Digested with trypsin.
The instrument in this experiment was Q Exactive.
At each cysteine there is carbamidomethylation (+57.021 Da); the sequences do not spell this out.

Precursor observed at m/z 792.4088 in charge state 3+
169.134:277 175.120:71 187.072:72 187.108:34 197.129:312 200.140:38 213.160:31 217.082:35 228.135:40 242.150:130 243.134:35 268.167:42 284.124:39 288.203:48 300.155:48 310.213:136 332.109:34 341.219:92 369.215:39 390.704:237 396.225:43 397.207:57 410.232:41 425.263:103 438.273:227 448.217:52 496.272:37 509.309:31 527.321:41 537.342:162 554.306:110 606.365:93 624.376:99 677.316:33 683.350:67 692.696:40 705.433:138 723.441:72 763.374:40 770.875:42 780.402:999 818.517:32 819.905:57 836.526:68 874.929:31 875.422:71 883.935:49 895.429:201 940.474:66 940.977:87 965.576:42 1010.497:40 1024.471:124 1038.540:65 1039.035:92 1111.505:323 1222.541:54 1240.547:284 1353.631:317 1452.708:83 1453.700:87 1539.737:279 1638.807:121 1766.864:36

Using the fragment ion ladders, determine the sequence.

Precursor m/z = 792.4088, charge = 3+, neutral mass = 2374.205 Da.

y ions in order from the C-terminus, measured from water plus a proton (19.018):
y1 175.120: +156.102 = R
y2 288.203: +113.083 = L/I
y3 425.263: +137.060 = H
y4 554.306: +129.043 = E
y5 683.350: +129.044 = E
y6 780.402: +97.052 = P
y7 895.429: +115.027 = D
y8 1024.471: +129.042 = E
y9 1111.505: +87.034 = S
y10 1240.547: +129.042 = E
y11 1353.631: +113.084 = L/I
y12 1452.708: +99.077 = V
y13 1539.737: +87.029 = S
y14 1638.807: +99.070 = V
y15 1766.864: +128.057 = Q
From the final y ion to the full peptide (MH+): 608.35 = unidentified residues

b ladder, read from the N-terminal end, beginning with a proton (1.007):
b? 187.072: +186.065 = a mass that would fit W, or A + D, or E + G
b? 300.155: +113.083 = L/I
b? 397.207: +97.052 = P
b? 496.272: +99.065 = V

Between the cleavages of b 496.272 and y 1766.864, by the precursor mass: 113.08 = L/I

Result: <186.065>LPVLQVSVLESEDPEEHLR, incomplete where a mass is shown. Each L may be isoleucine.

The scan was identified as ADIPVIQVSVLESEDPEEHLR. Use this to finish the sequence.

AD weighs 186.064, for the gap of 186.065.
Its calculated mass is 2374.202 Da, and the precursor gives 2374.205.

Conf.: 0.99
Peaks accounted for:
- int. PV-CO, 169.134
- y1, 175.120
- b2, 187.072
- int. VS, 187.108
- int. PV, 197.129
- int. QV-CO, 200.140
- int. VI, 213.160
- int. ES, 217.082
- int. QV, 228.135
- int. IQ, 242.150
- int. LE, 243.134
- y2, 288.203
- b3, 300.155
- int. IPV, 310.213
- int. SED, 332.109
- int. VIQ, 341.219
- a4, 369.215
- y6++, 390.704
- b4, 397.207
- y3, 425.263
- int. PVIQ, 438.273
- y7++, 448.217
- b5, 496.272
- int. PVIQV, 537.342
- y4, 554.306
- int. PVIQVS, 624.376
- y11++, 677.316
- y5, 683.350
- y18+++, 692.696
- y6-NH3, 763.374
- y6, 780.402
- y14++, 819.905
- y15-H2O++, 874.929
- y15-NH3++, 875.422
- y15++, 883.935
- y7, 895.429
- y16++, 940.474
- y16++ isotope, 940.977
- y8, 1024.471
- y18++, 1038.540
- y18++ isotope, 1039.035
- y9, 1111.505
- y10-H2O, 1222.541
- y10, 1240.547
- y11, 1353.631
- y12, 1452.708
- y12 isotope, 1453.700
- y13, 1539.737
- y14, 1638.807
- y15, 1766.864